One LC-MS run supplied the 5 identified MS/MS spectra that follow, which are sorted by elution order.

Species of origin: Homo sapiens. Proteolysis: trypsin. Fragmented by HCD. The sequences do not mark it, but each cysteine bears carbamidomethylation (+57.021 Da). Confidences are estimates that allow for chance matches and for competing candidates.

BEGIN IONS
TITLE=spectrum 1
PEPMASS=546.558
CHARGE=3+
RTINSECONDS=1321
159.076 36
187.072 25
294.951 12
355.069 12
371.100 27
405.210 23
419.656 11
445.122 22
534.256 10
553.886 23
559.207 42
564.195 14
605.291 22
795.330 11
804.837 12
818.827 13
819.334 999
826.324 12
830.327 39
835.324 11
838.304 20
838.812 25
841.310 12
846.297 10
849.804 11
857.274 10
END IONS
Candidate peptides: {"DADPTEEQM[Oxidation]AETER": "strong, 90%"}
Cleavages seen: 4 of 13 | Organism: Homo sapiens
Assignments: 159.08 [a2+]; 187.07 [b2+]; 405.21 [y3+]; 534.26 [y4+]; 605.29 [y5+]; 819.33 [prec++]

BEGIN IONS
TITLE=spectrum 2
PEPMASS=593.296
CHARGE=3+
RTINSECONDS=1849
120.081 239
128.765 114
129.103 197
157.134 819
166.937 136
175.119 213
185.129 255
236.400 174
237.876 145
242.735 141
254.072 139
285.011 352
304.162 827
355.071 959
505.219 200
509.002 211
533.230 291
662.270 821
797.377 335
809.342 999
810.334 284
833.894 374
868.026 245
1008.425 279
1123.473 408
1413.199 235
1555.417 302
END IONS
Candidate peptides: {"IAAGKTLDAQFENDER": "very strong, 99%"}
Cleavages seen: 8 of 15 | Organism: Homo sapiens
Assignments: 120.08 [immonium F]; 157.13 [a2+]; 175.12 [y1+]; 185.13 [b2+]; 304.16 [y2+]; 533.23 [y4+]; 662.27 [y5+]; 797.38 [y14++]; 809.34 [y6+]; 1008.43 [y8+]; 1123.47 [y9+]

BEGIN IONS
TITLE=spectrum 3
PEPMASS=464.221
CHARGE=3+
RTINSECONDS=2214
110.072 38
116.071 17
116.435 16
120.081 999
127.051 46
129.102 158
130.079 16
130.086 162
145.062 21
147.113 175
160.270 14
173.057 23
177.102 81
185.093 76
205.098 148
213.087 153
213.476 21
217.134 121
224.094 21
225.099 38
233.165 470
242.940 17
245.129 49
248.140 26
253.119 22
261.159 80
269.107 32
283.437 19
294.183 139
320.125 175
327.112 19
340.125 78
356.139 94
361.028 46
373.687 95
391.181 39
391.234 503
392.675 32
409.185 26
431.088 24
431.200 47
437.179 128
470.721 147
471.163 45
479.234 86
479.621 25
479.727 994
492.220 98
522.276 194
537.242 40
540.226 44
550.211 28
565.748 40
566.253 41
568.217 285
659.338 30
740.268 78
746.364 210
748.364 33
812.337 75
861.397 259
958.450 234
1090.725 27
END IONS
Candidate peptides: {"IFGDPN[Deamidated]SHMPFK": "very strong, 99%"}
Cleavages seen: 10 of 11 | Organism: Homo sapiens
Assignments: 110.07 [immonium H]; 120.08 [immonium F]; 129.10 [y1-H2O+]; 130.09 [y1-NH3+]; 145.06 [internal-GD-CO]; 147.11 [y1+]; 173.06 [internal-GD]; 177.10 [internal-FG-CO]; 185.09 [internal-DP-CO]; 205.10 [internal-FG]; 213.09 [internal-DP]; 217.13 [internal-PF-CO]; 225.10 [internal-SH]; 233.17 [a2+]; 245.13 [internal-PF]; 261.16 [b2+]; 269.11 [internal-HM]; 294.18 [y2+]; 320.13 [internal-FGD]; 340.13 [internal-N[Deamidated]SH]; 356.14 [internal-SHM]; 373.69 [y6++]; 391.23 [y3+]; 431.20 [y7++]; 437.18 [internal-PN[Deamidated]SH]; 470.72 [y8-H2O++]; 471.16 [internal-N[Deamidated]SHM]; 479.73 [y8++]; 522.28 [y4+]; 537.24 [y9++]; 540.23 [b10-H2O++]; 565.75 [y10++]; 566.25 [y10++ M+1]; 568.22 [internal-PN[Deamidated]SHM]; 659.34 [y5+]; 746.36 [y6+]; 861.40 [y7+]; 958.45 [y8+]

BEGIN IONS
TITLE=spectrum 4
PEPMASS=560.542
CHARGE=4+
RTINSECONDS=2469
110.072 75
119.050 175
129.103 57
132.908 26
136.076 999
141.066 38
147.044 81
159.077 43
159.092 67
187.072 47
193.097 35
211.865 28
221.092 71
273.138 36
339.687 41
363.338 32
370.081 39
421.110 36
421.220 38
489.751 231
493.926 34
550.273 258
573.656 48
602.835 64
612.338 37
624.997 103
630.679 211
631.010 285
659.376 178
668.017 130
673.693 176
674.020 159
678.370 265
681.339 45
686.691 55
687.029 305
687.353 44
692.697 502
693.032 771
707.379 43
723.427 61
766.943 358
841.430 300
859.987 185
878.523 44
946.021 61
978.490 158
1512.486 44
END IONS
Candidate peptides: {"YGEGNWSKILLHYKFNNR": "very strong, 99%"}
Cleavages seen: 12 of 17 | Organism: Homo sapiens
Assignments: 110.07 [immonium H]; 136.08 [immonium Y]; 159.08 [internal-GE-CO]; 159.09 [immonium W]; 187.07 [internal-GE]; 193.10 [a2+]; 221.09 [b2+]; 339.69 [y5++]; 421.22 [y6++]; 489.75 [y7++]; 550.27 [y4+]; 573.66 [y13+++]; 602.84 [y9++]; 630.68 [y15+++]; 631.01 [y15+++ M+1]; 659.38 [y10++]; 673.69 [y16+++]; 678.37 [y5+]; 692.70 [y17+++]; 693.03 [y17+++ M+1]; 723.43 [y11++]; 766.94 [y12++]; 841.43 [y6+]; 859.99 [y13++]; 978.49 [y7+]

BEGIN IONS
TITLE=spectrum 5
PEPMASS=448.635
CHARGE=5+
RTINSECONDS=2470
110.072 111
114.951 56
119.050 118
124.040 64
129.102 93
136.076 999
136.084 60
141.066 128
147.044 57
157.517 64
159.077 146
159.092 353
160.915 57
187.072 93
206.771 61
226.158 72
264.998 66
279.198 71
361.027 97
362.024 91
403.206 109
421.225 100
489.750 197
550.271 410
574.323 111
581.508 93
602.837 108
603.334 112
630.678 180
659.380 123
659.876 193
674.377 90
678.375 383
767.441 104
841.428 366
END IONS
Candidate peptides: {"YGEGNWSKILLHYKFNNR": "strong, 90%"}
Cleavages seen: 8 of 17 | Organism: Homo sapiens
Assignments: 110.07 [immonium H]; 136.08 [immonium Y]; 159.08 [internal-GE-CO]; 159.09 [immonium W]; 187.07 [internal-GE]; 403.21 [y3+]; 421.23 [y6++]; 489.75 [y7++]; 550.27 [y4+]; 602.84 [y9++]; 603.33 [y9++ M+1]; 630.68 [y15+++]; 659.38 [y10++]; 678.38 [y5+]; 841.43 [y6+]